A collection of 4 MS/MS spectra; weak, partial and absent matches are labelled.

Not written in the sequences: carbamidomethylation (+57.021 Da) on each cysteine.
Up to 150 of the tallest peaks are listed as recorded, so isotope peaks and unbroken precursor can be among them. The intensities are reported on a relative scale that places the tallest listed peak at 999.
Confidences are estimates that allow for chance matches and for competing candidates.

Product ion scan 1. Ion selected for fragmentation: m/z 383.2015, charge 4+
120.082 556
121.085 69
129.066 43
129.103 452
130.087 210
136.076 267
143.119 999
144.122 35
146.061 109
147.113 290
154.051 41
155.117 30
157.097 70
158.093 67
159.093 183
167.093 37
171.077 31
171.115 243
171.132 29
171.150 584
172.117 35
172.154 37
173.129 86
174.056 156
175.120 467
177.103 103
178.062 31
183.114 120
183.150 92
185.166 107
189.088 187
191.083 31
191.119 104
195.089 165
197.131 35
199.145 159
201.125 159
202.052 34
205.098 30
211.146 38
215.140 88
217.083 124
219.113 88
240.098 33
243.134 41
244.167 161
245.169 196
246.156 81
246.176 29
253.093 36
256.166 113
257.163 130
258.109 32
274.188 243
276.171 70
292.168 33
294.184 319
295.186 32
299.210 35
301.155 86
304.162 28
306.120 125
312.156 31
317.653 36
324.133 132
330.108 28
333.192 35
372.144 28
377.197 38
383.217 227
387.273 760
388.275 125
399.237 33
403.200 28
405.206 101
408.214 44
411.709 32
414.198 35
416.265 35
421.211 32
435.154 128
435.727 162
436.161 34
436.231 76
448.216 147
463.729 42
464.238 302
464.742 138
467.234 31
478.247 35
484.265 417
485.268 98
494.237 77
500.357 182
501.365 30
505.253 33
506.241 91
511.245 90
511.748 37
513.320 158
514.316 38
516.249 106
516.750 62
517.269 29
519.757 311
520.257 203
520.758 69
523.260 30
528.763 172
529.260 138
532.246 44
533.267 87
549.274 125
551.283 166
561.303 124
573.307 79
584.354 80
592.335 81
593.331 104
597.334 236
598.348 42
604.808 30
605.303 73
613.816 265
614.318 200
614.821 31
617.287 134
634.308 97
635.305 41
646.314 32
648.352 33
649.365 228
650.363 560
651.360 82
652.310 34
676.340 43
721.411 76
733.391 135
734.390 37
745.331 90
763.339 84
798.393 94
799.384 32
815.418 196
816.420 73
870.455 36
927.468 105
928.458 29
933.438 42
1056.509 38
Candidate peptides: no peptide assigned

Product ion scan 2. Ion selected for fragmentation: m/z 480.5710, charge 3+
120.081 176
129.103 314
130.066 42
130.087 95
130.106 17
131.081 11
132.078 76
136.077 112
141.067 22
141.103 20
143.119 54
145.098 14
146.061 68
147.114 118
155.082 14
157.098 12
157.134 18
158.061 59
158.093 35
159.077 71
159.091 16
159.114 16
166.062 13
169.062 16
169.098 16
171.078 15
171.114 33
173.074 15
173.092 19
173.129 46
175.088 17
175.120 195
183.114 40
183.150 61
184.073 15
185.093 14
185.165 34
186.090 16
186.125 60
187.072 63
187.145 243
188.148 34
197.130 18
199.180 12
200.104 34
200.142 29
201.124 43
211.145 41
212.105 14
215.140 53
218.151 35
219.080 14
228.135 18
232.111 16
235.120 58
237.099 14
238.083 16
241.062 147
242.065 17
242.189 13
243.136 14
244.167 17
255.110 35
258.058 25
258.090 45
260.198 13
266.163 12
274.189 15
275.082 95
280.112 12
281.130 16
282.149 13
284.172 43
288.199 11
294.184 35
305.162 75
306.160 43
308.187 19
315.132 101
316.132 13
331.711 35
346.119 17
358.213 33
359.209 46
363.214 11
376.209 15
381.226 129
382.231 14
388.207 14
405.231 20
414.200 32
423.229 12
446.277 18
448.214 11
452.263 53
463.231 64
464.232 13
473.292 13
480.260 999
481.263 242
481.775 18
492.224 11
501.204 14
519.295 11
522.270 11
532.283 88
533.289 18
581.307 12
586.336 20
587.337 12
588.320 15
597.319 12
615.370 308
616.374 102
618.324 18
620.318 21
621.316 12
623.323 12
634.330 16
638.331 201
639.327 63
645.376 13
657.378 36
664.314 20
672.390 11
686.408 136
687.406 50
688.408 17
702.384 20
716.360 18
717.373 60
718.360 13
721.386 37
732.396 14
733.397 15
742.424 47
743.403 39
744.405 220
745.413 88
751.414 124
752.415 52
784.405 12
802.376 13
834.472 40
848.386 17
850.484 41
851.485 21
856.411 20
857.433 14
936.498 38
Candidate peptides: not identified

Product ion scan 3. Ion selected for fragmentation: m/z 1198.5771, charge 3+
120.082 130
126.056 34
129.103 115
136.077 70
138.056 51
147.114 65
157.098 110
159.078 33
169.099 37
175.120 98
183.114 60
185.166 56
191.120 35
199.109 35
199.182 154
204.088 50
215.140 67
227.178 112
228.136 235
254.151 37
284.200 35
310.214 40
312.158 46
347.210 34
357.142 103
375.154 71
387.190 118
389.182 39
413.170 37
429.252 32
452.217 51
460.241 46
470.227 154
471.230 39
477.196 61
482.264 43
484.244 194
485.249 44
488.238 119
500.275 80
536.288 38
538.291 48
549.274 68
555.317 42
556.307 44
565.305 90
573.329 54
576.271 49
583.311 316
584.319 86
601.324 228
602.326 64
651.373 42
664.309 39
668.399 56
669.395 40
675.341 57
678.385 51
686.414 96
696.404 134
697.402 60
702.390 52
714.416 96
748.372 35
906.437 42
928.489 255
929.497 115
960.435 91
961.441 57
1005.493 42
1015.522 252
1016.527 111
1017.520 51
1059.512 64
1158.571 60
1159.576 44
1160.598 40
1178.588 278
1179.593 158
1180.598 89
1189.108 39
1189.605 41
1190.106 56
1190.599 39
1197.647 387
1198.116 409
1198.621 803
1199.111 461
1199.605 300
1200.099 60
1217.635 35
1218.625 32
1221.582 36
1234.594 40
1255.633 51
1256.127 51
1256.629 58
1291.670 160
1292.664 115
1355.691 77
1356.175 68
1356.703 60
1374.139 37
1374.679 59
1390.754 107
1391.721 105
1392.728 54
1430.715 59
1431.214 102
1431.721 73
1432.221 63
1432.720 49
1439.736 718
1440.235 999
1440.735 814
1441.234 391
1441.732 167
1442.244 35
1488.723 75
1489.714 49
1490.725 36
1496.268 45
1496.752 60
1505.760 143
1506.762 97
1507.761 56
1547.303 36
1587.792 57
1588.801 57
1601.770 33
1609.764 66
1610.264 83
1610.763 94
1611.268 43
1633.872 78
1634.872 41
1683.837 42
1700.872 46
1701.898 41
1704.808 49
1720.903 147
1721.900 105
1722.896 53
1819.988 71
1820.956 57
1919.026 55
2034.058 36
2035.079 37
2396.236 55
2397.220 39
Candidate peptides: no reliable match

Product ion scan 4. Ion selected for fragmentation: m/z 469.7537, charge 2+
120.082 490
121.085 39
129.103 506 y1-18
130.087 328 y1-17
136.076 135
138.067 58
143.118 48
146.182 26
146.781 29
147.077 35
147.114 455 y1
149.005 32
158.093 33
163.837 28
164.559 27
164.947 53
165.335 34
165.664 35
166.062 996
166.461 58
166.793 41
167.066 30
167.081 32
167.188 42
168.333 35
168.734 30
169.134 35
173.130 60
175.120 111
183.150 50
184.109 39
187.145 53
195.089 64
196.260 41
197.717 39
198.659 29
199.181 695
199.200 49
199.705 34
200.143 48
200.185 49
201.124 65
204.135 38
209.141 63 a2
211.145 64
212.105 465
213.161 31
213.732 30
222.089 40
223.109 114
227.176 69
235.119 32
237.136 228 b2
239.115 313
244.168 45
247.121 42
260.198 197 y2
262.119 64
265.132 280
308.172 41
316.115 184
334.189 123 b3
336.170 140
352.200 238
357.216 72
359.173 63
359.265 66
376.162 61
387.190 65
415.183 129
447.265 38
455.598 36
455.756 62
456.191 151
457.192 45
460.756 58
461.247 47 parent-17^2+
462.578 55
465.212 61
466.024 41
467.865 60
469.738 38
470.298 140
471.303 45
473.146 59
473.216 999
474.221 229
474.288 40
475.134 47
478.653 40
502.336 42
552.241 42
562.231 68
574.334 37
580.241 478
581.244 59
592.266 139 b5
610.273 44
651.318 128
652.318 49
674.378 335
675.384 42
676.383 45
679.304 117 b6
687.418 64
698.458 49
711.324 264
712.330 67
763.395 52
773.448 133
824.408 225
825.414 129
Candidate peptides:
1. HVPEESLK (possible, 55%)

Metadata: The sample was obtained from Arabidopsis thaliana. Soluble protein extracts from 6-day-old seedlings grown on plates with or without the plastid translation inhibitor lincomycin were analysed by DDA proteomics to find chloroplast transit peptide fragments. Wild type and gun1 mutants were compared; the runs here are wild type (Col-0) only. Digestion of the proteins employed trypsin. The mass spectrometer used for acquisition was Q Exactive.